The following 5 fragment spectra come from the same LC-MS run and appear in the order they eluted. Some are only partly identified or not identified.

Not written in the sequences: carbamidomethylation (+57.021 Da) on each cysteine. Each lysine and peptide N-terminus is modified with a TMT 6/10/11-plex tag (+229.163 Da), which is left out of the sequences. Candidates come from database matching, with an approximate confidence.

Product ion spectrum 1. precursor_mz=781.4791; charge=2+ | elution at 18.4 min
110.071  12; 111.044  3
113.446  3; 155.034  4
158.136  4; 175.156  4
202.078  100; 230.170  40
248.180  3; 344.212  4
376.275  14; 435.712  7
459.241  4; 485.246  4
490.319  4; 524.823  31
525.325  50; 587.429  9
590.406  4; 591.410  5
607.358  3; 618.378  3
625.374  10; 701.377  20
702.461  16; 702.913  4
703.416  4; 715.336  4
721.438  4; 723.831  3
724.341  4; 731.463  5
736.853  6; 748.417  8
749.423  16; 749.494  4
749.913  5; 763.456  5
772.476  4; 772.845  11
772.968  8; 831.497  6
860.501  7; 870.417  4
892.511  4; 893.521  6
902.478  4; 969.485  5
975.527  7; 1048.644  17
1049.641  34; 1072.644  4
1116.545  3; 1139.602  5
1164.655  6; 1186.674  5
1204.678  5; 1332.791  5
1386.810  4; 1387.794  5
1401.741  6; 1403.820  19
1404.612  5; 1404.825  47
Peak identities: y1 +K at 376.28; y2 +N at 490.32; y3 +Q at 618.38; y4 +L at 731.46; y5 +E at 860.50; y6 +D at 975.53; b1 +K at 587.43; b2 +D at 702.46; b3 +E at 831.50; b5 +LQ at 1072.64; b6 +N at 1186.67; p-H2O++ at 772.48; p-NH3++ at 772.97; tag ion at 230.17
Best candidate: KDELQNK
Certainty: 85%

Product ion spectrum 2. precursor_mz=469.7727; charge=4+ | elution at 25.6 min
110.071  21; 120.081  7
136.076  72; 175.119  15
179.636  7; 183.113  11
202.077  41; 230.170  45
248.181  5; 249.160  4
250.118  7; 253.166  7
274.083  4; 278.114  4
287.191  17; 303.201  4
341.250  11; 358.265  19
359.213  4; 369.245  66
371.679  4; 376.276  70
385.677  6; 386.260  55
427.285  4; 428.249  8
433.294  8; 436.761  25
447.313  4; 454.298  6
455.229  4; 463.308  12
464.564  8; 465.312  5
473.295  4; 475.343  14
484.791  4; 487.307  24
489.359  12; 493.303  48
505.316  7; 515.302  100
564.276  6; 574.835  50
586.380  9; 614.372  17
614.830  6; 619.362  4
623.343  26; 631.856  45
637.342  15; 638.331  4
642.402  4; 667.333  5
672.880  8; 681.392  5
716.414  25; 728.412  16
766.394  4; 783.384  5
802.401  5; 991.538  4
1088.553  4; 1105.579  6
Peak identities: y1 +K at 376.28; y2 +E at 505.32; y2++ at 253.17; y3 +N at 619.36; y4 +P at 716.41; y5++ +R at 436.76; y6++ +I at 493.30; y7++ +Y at 574.84; y8++ +N at 631.86; y9++ +V at 681.39; b1 +G at 287.19; b2 +V at 386.26; b3 +E at 515.30; b4 +V at 614.37; b5 +N at 728.41; y5-NH3++ at 428.25; y6-NH3++ at 484.79; y8-NH3++ at 623.34; y9-NH3++ at 672.88; a2 at 358.27; a3 at 487.31; a4 at 586.38; int(NY-CO) at 250.12; int(NY) at 278.11; Y immonium at 136.08; tag ion at 230.17
Best candidate: GVEVNYIRPNEK
Certainty: 99%

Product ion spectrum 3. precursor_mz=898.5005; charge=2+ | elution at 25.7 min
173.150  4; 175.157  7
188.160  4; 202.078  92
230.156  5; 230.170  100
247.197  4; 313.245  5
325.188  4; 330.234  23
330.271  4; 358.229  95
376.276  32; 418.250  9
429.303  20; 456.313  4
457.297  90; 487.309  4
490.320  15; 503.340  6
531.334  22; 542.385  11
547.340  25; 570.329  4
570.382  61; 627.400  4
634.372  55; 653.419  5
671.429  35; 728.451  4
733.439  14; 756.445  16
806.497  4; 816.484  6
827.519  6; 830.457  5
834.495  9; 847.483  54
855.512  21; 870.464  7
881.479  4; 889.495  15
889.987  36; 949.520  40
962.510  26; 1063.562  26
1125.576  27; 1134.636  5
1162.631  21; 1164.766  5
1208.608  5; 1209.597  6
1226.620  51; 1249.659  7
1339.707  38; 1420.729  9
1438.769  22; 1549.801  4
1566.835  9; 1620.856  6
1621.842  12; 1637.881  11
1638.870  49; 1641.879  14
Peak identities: y1 +K at 376.28; y2 +N at 490.32; y3 +G at 547.34; y4 +S at 634.37; y5 +V at 733.44; y6 +N at 847.48; y7 +D at 962.51; y8 +Y at 1125.58; y9 +T at 1226.62; y10 +I at 1339.71; y11 +V at 1438.77; b1 +Q at 358.23; b2 +V at 457.30; b3 +I at 570.38; b4 +T at 671.43; b5 +Y at 834.50; b6 +D at 949.52; b7 +N at 1063.56; b8 +V at 1162.63; b9 +S at 1249.66; b11 +GN at 1420.73; y6-NH3 at 830.46; y9-H2O at 1208.61; y9-NH3 at 1209.60; b4-H2O at 653.42; b5-H2O at 816.48; a1 at 330.23; a2 at 429.30; a3 at 542.39; a5 at 806.50; a8 at 1134.64; p-H2O++ at 889.50; p-NH3++ at 889.99; tag ion at 230.17
Best candidate: QVITYDNVSGNK
Certainty: 99%

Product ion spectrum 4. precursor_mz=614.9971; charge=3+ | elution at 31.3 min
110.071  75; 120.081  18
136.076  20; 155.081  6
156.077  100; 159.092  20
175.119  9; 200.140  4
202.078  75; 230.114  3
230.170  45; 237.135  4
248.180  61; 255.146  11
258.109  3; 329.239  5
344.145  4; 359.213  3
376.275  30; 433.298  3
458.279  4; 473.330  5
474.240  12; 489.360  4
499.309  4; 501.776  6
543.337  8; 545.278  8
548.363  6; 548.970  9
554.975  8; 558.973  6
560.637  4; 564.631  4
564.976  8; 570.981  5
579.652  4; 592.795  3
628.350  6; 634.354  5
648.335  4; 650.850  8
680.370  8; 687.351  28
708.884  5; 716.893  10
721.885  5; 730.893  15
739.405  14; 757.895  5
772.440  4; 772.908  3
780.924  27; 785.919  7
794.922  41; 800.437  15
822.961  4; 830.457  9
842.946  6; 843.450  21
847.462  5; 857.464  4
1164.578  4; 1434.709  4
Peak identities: none made
Best candidate: no confident match

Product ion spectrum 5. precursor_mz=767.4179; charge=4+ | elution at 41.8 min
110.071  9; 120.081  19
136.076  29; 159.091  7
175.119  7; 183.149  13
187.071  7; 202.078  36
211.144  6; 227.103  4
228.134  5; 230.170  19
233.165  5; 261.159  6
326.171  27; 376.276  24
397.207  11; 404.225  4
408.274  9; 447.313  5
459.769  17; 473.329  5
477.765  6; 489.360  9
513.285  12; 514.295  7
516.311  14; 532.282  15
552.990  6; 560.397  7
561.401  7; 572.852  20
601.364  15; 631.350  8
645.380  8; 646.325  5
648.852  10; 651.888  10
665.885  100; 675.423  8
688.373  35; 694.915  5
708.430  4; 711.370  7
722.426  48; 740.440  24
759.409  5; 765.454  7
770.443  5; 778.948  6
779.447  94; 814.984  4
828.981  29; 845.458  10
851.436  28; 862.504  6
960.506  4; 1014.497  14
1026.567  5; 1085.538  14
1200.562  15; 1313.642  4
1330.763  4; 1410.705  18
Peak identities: y1 +R at 175.12; y3 +TQ at 404.23; y4 +Q at 532.28; y5 +V at 631.35; y6 +G at 688.37; y7 +Y at 851.44; y8 +Y at 1014.50; y9 +A at 1085.54; y10 +D at 1200.56; y11 +L at 1313.64; y12 +P at 1410.71; b4++ at 459.77; b5++ +L at 516.31; b6++ +L at 572.85; b7++ +G at 601.36; b8 +E at 1330.76; b8++ at 665.89; b9++ +L at 722.43; b10++ +N at 779.45; b11++ +V at 828.98; b10-H2O++ at 770.44; int(PL-CO) at 183.15; int(GE) at 187.07; int(PL) at 211.14; int(LN) at 228.13; int(PLD) at 326.17; int(PLDA) at 397.21; Y immonium at 136.08; tag ion at 230.17
Best candidate: KESDLLGELNVPLDAYYGVQTQR
Certainty: 50%
Other candidates: KESDLLGELNVPIDAYYGVQTQR (prob. 50%)
The I/L forms fit the peaks equally well.

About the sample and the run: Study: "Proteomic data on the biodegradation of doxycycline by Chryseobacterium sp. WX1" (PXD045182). Source species: Chryseobacterium sp. P567. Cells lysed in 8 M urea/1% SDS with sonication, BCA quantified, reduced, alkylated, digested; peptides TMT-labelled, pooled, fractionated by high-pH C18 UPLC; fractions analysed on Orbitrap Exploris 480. The protease used was trypsin. Precursors were fragmented using HCD; instrument: Orbitrap Exploris 480.